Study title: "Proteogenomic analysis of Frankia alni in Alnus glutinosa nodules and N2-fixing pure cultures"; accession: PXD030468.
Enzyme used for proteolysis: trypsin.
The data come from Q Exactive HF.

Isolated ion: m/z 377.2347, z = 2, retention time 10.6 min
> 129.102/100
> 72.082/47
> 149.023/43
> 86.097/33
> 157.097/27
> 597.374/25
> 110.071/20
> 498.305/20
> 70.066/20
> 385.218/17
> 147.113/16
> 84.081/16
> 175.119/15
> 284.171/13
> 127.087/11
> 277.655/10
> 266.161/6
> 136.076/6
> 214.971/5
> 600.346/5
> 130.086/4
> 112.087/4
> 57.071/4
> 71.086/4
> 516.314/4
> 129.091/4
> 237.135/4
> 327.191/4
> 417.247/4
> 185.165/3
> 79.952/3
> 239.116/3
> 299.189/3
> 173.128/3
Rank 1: GVVLTHK (secure, 98%)
Mods: none
Theoretical neutral mass: 752.4545 Da
Mass error: +0.5 ppm
Explained intensity: 68%
Bonds covered: 5 of 6
Precursor neutral mass: 752.455 Da
Order not fixed by the main ion series: G1-V2
Assignments:
> 129.102/100 a2
> 72.082/47 imm. V
> 149.023/43 ?
> 86.097/33 imm. L/I
> 157.097/27 b2
> 597.374/25 y5
> 110.071/20 imm. H
> 498.305/20 y4
> 70.066/20 ?
> 385.218/17 y3
> 147.113/16 y1
> 84.081/16 imm. K-17
> 175.119/15 ?
> 284.171/13 y2
> 127.087/11 ?
> 277.655/10 ?
> 266.161/6 y2-18
> 136.076/6 ?
> 214.971/5 ?
> 600.346/5 ?
> 130.086/4 y1-17
> 112.087/4 ?
> 57.071/4 ?
> 71.086/4 ?
> 516.314/4 ?
> 129.091/4 ?
> 237.135/4 ?
> 327.191/4 ?
> 417.247/4 ?
> 185.165/3 ?
> 79.952/3 ?
> 239.116/3 ?
> 299.189/3 y5^2+
> 173.128/3 ?